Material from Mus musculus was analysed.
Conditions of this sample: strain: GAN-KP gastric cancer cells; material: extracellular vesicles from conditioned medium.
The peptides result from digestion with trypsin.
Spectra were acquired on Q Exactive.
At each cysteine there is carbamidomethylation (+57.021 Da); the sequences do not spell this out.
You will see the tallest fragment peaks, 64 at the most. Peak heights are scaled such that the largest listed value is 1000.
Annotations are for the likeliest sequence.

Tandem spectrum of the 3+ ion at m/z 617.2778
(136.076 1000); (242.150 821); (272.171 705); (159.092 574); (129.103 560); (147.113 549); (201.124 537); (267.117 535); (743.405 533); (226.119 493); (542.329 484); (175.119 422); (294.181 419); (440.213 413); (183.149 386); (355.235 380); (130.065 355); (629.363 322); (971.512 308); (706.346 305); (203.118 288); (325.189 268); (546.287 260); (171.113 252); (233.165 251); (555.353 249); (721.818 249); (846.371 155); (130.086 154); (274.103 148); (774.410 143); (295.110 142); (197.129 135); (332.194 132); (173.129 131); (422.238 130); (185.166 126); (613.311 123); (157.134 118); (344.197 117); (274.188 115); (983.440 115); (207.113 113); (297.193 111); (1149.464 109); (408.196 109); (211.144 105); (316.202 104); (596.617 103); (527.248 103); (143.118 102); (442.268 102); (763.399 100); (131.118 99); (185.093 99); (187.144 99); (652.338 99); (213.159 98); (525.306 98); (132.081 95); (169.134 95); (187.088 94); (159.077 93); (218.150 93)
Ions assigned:
- 136.076: immonium Y
- 129.103: y1-H2O
- 147.113: y1
- 267.117: a2
- 294.181: y2
- 721.818: y12++
- 846.371: y6
- 130.086: y1-NH3
- 274.103: int(SAD)
- 295.110: b2
- 344.197: b3-CH4SO
- 408.196: b3
Rank 1: M[Oxidation]FLSADVSHMEEYFK (high)
Elemental formula: C83H120N18O26S2; Calculated mass: 1848.8063 Da; Error: +2.9 ppm; Explained intensity: 26%; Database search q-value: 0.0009; Protein match: Cell surface hyaluronidase (Cemip2, Q5FWI3); Protein positions: 1264-1278; Residues whose order the peaks leave open: M1-F2, S4-H9, M10-Y13